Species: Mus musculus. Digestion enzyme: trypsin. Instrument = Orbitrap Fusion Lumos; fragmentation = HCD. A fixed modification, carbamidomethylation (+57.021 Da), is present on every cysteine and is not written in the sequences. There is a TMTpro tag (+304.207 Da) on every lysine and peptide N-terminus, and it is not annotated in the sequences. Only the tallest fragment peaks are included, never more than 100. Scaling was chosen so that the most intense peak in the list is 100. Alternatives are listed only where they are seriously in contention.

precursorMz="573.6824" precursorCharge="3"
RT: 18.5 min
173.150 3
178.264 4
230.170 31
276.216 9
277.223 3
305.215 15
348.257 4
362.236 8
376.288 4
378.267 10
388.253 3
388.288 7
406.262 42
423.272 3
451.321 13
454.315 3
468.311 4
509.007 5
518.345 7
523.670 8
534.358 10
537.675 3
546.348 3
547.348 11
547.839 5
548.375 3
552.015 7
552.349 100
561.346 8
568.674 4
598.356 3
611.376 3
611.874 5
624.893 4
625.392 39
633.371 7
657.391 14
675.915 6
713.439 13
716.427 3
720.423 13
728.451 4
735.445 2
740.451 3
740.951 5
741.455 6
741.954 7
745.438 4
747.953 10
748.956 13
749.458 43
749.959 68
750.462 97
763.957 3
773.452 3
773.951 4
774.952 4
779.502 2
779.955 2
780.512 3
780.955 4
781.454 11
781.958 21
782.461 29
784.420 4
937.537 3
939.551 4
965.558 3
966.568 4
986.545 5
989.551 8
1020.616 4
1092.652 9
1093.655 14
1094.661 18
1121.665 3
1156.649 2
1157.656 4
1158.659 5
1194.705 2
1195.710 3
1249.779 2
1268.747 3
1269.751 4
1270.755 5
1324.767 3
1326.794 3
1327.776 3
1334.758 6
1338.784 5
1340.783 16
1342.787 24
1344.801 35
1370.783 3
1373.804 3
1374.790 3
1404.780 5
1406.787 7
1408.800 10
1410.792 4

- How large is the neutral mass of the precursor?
  A neutral mass of 1718.025 Da follows from (m/z − 1.00728) × 3.

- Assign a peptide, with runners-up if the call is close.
  TPKGEM[Oxidation]K
Assignment confidence: high, 90%

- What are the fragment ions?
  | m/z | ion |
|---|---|
| 305.215 | tag ion |
| 378.267 | a1 |
| 406.262 | b1 |
| 451.321 | y1 |
| 468.311 | b3++ |
| 534.358 | y2-CH4SO |
| 552.349 | p-CH4SO+++ |
| 561.346 | b5++ |
| 598.356 | y2 |
| 625.392 | y6-CH4SO++ |
| 657.391 | y6++ |
| 720.423 | y4-CH4SO |
| 784.420 | y4 |
| 1249.779 | y6-CH4SO |